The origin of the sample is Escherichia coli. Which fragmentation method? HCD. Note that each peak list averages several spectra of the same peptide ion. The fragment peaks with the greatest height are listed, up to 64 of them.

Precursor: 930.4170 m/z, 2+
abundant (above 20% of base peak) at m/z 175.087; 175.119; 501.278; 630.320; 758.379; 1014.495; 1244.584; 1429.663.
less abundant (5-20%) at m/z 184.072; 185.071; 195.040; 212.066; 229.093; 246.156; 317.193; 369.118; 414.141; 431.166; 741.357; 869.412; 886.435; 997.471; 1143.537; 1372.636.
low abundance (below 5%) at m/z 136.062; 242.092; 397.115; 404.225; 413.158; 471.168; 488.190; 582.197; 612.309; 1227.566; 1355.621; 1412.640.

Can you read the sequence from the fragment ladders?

The 2+ precursor at m/z 930.4170 corresponds to a neutral mass of 1858.819 Da.

y series from the C-terminal end, starting value H2O + H+ (19.018):
y1 175.119: +156.101 = R
y2 246.156: +71.037 = A
y3 317.193: +71.037 = A
y4 404.225: +87.032 = S
y5 501.278: +97.053 = P
y6 630.320: +129.042 = E
y7 758.379: +128.059 = Q
y8 886.435: +128.056 = Q
y9 1014.495: +128.060 = Q
y10 1143.537: +129.042 = E
y11 1244.584: +101.047 = T
y12 1372.636: +128.052 = Q
y13 1429.663: +57.027 = G
The gap from the last y ion to the whole peptide (MH+) is 430.16, which corresponds to an unread stretch

b ions: N-terminus first, starting mass one proton (1.007):
b2 229.093: +228.086 = a gap, perhaps M + P, or N + N
b(n) 431.166: +202.073 = a gap, perhaps A + M, or C + V, or D + S
b(n) 488.190: +57.024 = G

What the steps support is (228.086 Da)(202.073 Da)GQTEQQQEPSAAR; they leave the rest open.

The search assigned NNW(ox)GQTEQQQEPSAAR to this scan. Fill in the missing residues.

NN accounts for the 228.086 gap (calc. 228.086).
W(ox) accounts for the 202.073 gap (calc. 202.074).
The peptide's calculated mass is 1858.819 Da.

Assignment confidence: 0.99
What each peak is:
ion	m/z
y1	175.119
y2	246.156
y3	317.193
y4	404.225
y5	501.278
y6	630.320
y7	758.379
y8	886.435
y9	1014.495
y10	1143.537
y11	1244.584
y12	1372.636
y13	1429.663
b2	229.093
b3	431.166
b4	488.190
y6-H2O	612.309
y7-NH3	741.357
y8-NH3	869.412
y9-NH3	997.471
y11-NH3	1227.566
y12-NH3	1355.621
y13-NH3	1412.640
b2-NH3	212.066
b3-H2O	413.158
b3-NH3	414.141